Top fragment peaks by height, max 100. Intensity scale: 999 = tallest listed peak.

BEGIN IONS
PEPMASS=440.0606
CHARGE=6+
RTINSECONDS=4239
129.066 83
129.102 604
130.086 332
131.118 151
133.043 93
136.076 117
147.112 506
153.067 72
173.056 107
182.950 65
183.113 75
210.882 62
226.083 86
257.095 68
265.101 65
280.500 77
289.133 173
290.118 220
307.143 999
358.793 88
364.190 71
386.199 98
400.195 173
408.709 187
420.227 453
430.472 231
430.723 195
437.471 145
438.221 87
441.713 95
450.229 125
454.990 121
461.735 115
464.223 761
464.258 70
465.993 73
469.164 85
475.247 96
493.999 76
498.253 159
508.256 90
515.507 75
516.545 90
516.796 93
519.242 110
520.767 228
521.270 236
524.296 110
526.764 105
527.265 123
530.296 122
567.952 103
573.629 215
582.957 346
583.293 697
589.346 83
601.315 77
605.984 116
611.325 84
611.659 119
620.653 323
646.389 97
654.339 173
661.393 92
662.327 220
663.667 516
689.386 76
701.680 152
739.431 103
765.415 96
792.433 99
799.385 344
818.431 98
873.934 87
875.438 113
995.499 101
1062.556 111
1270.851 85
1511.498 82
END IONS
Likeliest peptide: [Carbamidomethyl]-ADRVYHQLMGHRPQLENLLC[Carbamidomethyl]K [likely, 65%]; alternatively AD[Carbamidomethyl]RVYHQLMGHRPQLENLLC[Carbamidomethyl]K [long shot, 10%]; alternatively other [long shot, 25%]
Localization is not certain.
Measured neutral mass: 2634.320 Da
Peak assignments for the leading candidate: b1 129.07, y1-H2O 129.10, y1-NH3 130.09, imm(C(cam)) 133.04, imm(Y) 136.08, y1 147.11, b2-H2O 226.08, y2-H2O 289.13, y2-NH3 290.12, y2 307.14, b3 400.20, y3 420.23, b7++ 464.22, b8++ 520.77, b8++ isotope 521.27, b14+++ 582.96, b14+++ isotope 583.29, b15+++ 620.65, b5 662.33, b16+++ 663.67, b17+++ 701.68, b6 799.39, b14++ 873.93

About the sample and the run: The protease here was trypsin. The mass spectrometer used was Orbitrap Exploris 480, with HCD as the fragmentation method.